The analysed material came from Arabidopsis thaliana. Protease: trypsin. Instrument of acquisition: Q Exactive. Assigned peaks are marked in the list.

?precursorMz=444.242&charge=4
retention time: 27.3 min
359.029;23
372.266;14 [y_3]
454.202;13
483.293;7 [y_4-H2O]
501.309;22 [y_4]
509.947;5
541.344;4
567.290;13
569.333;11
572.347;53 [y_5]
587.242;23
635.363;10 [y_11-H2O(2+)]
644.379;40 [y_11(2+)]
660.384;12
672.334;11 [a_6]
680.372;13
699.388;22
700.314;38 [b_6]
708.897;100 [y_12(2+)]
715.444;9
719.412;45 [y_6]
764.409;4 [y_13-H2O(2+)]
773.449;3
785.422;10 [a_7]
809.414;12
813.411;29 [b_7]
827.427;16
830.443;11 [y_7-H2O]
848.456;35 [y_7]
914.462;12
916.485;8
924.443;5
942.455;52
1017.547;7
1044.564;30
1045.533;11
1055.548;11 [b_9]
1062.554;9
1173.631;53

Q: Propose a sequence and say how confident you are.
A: IDEEGRIIEFAEKPK
Conf.: high

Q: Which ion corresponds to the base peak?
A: m/z 708.897 is labelled y_12(2+), which refers to the last 12 residues (EGRIIEFAEKPK), charge 2+.

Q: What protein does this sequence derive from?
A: Glucose-1-phosphate adenylyltransferase small subunit, chloroplastic (APS1, P55228), residues 255 to 269; number of other genes with the same peptide: 1.